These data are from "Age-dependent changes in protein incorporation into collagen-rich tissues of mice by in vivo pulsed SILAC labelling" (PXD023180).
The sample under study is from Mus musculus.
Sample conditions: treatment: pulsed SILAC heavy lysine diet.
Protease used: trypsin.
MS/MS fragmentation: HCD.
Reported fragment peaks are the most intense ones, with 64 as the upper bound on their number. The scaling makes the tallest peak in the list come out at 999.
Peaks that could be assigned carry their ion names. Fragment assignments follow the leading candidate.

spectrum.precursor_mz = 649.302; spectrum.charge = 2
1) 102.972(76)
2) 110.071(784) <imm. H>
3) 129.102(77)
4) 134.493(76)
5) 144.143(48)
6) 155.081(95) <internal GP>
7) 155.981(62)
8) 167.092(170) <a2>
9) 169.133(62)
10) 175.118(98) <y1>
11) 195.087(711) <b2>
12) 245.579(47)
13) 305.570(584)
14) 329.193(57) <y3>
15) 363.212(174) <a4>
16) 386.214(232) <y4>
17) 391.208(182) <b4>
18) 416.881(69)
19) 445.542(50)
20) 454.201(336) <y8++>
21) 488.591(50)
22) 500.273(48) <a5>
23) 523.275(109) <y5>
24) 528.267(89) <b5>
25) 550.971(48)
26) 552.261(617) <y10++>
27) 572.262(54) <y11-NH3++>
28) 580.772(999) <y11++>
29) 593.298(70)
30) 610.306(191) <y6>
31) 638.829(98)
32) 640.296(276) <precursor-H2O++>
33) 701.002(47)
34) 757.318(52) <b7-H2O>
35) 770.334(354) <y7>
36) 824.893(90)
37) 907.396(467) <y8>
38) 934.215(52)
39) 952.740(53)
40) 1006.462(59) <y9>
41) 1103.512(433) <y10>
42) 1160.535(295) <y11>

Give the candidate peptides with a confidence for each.
HGPVHC[+57.0215]SHGPGR [99%]